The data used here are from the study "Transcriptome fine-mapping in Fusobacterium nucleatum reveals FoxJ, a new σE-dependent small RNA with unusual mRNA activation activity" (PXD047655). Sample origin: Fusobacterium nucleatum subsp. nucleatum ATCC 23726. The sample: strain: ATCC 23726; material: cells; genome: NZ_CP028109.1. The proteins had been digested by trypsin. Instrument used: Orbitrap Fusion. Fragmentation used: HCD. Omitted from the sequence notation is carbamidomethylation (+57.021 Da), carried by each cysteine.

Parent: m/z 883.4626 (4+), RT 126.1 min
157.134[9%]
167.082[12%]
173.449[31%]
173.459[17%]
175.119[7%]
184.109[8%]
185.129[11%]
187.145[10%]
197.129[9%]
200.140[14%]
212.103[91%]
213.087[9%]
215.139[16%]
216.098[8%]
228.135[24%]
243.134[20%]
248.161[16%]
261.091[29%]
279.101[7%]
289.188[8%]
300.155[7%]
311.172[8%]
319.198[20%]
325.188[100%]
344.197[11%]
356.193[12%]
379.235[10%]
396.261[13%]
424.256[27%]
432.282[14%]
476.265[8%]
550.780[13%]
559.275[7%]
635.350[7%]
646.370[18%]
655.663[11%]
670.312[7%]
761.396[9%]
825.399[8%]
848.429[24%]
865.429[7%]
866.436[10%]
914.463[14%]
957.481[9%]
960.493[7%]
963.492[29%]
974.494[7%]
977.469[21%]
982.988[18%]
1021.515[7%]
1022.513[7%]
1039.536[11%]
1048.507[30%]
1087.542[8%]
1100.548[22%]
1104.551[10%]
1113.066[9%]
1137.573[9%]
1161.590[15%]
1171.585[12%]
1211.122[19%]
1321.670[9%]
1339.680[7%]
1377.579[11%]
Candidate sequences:
#1 PNLVQTLENTPVFIHGGPFANIAHGCNSILATK (confidence 0.90)
Modified residues: only the fixed ones
Chemical formula: C158H248N44O46S
Calculated monoisotopic mass: 3529.8140 Da
Precursor error: +2.1 ppm
Bond coverage: 14 of 32
Protein's organism: Fusobacterium nucleatum
Observed mass: 3529.821 Da
Order taken from the database: P1-N2, Q5-T10, P11-V12, G16-I22, G25-I29, T32-K33
Assignments: 248.16 (y2); 319.20 (y3); 432.28 (y4); 963.49 (y9); 1100.55 (y10); 550.78 (y10++); 1171.59 (y11); 914.46 (y18++); 982.99 (y19++); 655.66 (y19+++); 1039.54 (y20++); 1113.07 (y21++); 1211.12 (y23++); 212.10 (b2); 325.19 (b3); 424.26 (b4); 848.43 (y16-H2O++); 1104.55 (y21-NH3++); 635.35 (b6-H2O); 184.11 (a2); 396.26 (a4); 157.13 (int(IA-CO)); 185.13 (int(IA)); 187.15 (int(TL-CO)); 197.13 (int(PV)); 200.14 (int(NL-CO)); 215.14 (int(TL)); 216.10 (int(NT)); 228.14 (int(NL)); 243.13 (int(LE)); 344.20 (int(PVF))